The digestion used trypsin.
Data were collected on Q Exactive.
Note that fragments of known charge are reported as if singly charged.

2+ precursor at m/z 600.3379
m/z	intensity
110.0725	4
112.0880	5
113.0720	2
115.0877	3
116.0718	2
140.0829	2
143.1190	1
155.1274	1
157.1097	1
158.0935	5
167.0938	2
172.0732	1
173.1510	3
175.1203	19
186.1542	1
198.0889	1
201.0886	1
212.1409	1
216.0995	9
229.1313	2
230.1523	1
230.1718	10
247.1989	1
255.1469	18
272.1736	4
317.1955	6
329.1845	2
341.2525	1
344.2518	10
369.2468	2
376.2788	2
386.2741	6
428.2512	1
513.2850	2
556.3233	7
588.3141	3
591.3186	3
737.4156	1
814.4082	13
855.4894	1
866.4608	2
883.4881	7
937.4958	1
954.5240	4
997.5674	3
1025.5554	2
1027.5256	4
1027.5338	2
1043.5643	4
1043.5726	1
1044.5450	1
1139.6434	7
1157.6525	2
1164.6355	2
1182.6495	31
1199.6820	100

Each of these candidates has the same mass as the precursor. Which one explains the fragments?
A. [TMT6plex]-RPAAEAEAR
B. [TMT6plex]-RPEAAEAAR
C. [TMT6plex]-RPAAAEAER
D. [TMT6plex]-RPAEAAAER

B, peptide [TMT6plex]-RPEAAEAAR. Matching b and y ions: 6 for A, 9 for B, 5 for C and 5 for D.

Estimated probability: 98%
Peak assignments: y(1) 175.1203, y(3) 317.1955, y(6) 588.3141, y(8) 814.4082, b(1) 386.2741, b(6) 883.4881, b(7) 954.5240, b(8) 1025.5554, b(8)++ 513.2850, y(1)-H2O 157.1097, y(1)-NH3 158.0935, y(2)-NH3 229.1313, b(5)-NH3 737.4156, b(6)-NH3 866.4608, b(7)-NH3 937.4958, a(6) 855.4894, a(8) 997.5674, p 1199.6820, R-NH3 immonium 112.0880, cleaved tag 230.1718